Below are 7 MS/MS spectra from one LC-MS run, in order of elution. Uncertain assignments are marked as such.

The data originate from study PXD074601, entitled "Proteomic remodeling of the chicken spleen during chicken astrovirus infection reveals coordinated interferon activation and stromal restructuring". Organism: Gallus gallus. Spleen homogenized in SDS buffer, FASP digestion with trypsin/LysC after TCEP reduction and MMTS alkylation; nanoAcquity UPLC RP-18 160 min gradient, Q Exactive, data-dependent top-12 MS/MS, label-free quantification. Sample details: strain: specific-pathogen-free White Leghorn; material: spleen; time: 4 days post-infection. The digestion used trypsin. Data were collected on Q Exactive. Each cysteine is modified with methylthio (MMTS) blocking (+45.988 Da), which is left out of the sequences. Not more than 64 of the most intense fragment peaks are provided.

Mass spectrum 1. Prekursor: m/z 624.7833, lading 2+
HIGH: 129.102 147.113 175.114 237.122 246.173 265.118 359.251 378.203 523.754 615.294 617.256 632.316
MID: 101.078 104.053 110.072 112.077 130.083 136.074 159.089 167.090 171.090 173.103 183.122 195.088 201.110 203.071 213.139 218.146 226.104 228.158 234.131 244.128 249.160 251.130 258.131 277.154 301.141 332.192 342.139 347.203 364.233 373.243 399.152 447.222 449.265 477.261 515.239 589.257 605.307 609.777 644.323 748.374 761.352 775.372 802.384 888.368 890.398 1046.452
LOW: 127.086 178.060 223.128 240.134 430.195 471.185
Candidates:
#1 SDREEPSSWR [95%]
PTMs: none; Formula: C51H77N17O20; Calculated monoisotopic mass: 1247.5531 Da
Annotation:
- 159.09: imm. W
- 342.14: b3-NH3
- 471.19: b4-NH3
- 515.24: y8-NH3²⁺
- 523.75: y8²⁺
- 589.26: a5
- 615.29: y5-NH3
- 617.26: b5
- 632.32: y5
- 761.35: y6
- 888.37: b8
- 890.40: y7

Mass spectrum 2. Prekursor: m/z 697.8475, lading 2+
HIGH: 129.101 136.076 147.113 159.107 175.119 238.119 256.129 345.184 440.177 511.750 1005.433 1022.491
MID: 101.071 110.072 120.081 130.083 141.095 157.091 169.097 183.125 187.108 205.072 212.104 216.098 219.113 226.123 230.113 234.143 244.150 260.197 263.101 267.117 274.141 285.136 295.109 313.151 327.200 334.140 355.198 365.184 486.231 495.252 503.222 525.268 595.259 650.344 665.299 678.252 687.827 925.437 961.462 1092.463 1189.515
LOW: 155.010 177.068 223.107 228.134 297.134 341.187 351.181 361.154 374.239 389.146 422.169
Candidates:
#1 VSSVPNTSQNYAK [90%]
PTMs: none; Formula: C59H95N17O22; Calculated monoisotopic mass: 1393.6838 Da
Annotation:
- 101.07: imm. Q
- 129.10: y1-H2O
- 136.08: imm. Y
- 147.11: y1
- 169.10: b2-H2O
- 187.11: b2
- 256.13: b3-H2O
- 274.14: b3
- 313.15: internal PNT
- 355.20: b4-H2O
- 495.25: y4
- 511.75: y9²⁺
- 925.44: y8
- 1022.49: y9

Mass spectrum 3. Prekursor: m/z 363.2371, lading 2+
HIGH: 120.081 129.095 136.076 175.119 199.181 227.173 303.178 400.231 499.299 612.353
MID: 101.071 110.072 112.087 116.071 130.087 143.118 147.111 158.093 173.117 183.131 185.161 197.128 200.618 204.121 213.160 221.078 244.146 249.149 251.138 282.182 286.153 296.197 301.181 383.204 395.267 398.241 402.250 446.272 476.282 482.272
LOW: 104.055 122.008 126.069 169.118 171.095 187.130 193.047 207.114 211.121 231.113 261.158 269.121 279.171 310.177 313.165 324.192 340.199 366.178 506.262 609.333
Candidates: unidentified

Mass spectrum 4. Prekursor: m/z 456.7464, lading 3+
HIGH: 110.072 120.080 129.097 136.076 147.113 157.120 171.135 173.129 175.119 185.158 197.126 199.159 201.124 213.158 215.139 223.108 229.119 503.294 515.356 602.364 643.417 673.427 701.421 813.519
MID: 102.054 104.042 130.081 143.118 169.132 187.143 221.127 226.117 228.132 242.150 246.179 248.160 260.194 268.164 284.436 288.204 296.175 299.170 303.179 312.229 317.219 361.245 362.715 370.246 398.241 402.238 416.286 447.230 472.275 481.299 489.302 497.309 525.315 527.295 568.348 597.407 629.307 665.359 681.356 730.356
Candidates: none found

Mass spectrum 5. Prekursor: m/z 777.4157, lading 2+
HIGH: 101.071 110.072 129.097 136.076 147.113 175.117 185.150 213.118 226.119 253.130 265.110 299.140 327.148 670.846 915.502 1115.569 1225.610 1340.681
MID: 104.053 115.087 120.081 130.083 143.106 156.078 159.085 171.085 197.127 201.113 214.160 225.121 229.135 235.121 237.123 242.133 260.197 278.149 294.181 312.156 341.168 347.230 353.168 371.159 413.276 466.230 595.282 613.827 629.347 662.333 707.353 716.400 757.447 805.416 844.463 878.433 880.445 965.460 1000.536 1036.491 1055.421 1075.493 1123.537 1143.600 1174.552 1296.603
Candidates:
#1 VLDPDVAQQTAQLR [75%]
#2 VIPQDNEQVEIIR selected as M+1 [5%]
#3 something else [20%]
Annotation, taking the likeliest candidate:
- 101.07: imm. Q
- 175.12: y1
- 613.83: y11²⁺
- 662.33: y12-H2O²⁺
- 716.40: y6
- 844.46: y7
- 915.50: y8
Likely co-fragmented peptide: YYTSASGDEMVSLK/2 at m/z 775.86, with y1 147.11, y2 260.20, y3 347.23, y8 878.43, y9 965.46, y10 1036.49

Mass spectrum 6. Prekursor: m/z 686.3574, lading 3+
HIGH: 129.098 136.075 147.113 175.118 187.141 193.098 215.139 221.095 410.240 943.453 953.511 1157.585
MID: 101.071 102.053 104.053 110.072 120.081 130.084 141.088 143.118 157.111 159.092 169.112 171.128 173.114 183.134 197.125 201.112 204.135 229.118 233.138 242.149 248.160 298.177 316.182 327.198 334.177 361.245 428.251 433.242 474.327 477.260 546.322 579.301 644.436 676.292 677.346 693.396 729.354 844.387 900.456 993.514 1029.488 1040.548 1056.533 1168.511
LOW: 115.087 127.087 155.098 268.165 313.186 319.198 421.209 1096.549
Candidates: no peptide assigned

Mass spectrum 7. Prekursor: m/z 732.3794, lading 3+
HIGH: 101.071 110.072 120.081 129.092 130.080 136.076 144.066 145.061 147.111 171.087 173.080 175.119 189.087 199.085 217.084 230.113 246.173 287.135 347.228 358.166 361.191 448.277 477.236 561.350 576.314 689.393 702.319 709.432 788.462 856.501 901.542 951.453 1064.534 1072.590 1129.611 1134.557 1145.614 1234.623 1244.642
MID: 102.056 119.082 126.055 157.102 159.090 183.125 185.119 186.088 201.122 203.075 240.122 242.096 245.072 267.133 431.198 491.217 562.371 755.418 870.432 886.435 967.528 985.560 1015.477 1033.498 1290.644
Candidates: unidentified